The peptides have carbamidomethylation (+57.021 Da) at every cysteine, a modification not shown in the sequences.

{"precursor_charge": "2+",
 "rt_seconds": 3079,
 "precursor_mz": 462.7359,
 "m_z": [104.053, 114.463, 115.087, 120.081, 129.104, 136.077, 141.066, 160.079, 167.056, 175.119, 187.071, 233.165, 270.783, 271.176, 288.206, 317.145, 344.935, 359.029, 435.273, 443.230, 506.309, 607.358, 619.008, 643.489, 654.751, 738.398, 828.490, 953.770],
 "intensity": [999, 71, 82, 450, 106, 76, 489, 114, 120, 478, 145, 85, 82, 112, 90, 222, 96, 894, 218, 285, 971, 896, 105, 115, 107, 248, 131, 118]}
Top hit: ADMTAFLR
Chance of being right: 99%
Modified residues: none | Elemental formula: C40H65N11O12S | Calculated mass: 923.4535 Da | Precursor mass error: +4.1 ppm | Matched intensity: 58% | Cleavages seen: 6 of 7 | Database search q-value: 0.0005 | From protein: Peptidase M20 dimerisation domain-containing protein (HMPREF9195_00458, A0AA87TFN8) | Location: 17-24 | Order taken from the database: A1-D2
Annotated peaks: 175.119 y(1) +R, 288.206 y(2) +L, 435.273 y(3) +F, 506.309 y(4) +A, 607.358 y(5) +T, 738.398 y(6) +M, 187.071 b(2) +AD, 271.176 y(2)-NH3, 104.053 immonium M, 120.081 immonium F

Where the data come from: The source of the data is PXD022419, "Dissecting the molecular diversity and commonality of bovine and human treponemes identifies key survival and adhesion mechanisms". Sample details: material: cell pellet. The sample was digested using trypsin. The measurements were made on Q Exactive.